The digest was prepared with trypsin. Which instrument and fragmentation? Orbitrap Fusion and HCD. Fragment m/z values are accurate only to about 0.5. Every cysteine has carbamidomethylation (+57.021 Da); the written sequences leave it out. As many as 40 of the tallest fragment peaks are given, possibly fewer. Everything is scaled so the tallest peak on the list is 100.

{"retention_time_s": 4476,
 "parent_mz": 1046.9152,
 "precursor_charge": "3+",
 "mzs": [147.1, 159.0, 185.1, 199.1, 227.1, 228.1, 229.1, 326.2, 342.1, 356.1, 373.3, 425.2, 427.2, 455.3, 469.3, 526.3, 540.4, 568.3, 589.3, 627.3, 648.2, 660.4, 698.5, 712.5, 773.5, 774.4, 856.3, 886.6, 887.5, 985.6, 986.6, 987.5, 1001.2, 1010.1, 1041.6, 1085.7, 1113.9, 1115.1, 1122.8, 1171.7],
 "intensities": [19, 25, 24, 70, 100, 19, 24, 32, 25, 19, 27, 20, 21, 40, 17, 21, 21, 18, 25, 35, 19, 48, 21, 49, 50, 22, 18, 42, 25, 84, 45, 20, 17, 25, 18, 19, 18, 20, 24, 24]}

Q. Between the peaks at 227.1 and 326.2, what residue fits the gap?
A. The observed gap, 99.1, agrees with the residue mass of valine (V), 99.1.

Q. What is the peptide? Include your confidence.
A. ILVELAQQQDREIGDGTTSVVIIASELLK
Estimated probability: 99%

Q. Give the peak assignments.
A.
147.1,y1
373.3,y3
589.3,y5
660.4,y6
773.5,y7
886.6,y8
985.6,y9
1171.7,y11
1001.2,y19(2+)
1122.8,y21(2+)
227.1,b2
326.2,b3
455.3,b4
568.3,b5
712.5,b12(2+)
356.1,y3-NH3
199.1,a2
540.4,a5
774.4,y7 iso1
887.5,y8 iso1
986.6,y9 iso1

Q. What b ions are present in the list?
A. b2, b3, b4, b5 and b12.

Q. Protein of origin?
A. T-complex protein 1 subunit alpha (TCP1, P12612), residues 82 to 110.

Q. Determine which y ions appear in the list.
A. y1, y3, y5, y6, y7, y8, y9, y11, y19 and y21.

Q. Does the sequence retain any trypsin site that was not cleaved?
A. 1 missed: after R11.